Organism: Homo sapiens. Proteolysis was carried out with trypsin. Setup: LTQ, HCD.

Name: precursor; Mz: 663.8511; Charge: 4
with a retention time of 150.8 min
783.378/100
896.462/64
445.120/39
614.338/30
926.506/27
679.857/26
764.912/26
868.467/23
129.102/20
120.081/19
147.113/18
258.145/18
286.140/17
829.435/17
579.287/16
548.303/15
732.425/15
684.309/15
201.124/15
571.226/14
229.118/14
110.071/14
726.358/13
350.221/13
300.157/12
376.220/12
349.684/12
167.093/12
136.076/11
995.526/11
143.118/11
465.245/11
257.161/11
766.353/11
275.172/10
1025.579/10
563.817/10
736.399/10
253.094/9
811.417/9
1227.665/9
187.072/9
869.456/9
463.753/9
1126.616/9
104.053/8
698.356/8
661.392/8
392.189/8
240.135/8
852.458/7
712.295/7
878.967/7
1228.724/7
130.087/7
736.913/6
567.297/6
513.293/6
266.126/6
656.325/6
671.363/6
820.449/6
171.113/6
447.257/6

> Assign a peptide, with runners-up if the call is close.
VIHDNFGIVEGLMTTVH(+57.02)AITATQK
Est. probability: 90%
Runners-up: none

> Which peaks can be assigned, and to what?
104.053 M immonium, 110.071 H immonium, 120.081 F immonium, 129.102 y1-H2O, 130.087 y1-NH3, 143.118 int GI-CO, 147.113 y1, 171.113 int GI, 187.072 int EG, 201.124 int TV, 229.118 int VE, 253.094 int HD, 257.161 y2-H2O, 258.145 y2-NH3, 266.126 int H(+57.02)A, 275.172 y2, 286.140 int VEG, 300.157 int EGL, 350.221 b3, 376.220 y3, 392.189 b7++, 447.257 y4, 463.753 y8++, 465.245 b4, 513.293 y9++, 548.303 y5, 563.817 y10++, 579.287 b5, 614.338 y11++, 661.392 y6, 679.857 y12++, 726.358 b6, 732.425 y7, 736.399 y13++, 764.912 y14++, 766.353 b7-NH3, 783.378 b7, 829.435 y15++, 868.467 a8, 878.967 y16++, 896.462 b8, 926.506 y8, 995.526 b9, 1025.579 y9, 1126.616 y10, 1227.665 y11

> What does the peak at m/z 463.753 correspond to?
m/z 463.753 = y8++; the last 8 residues (HAITATQK), charge 2+.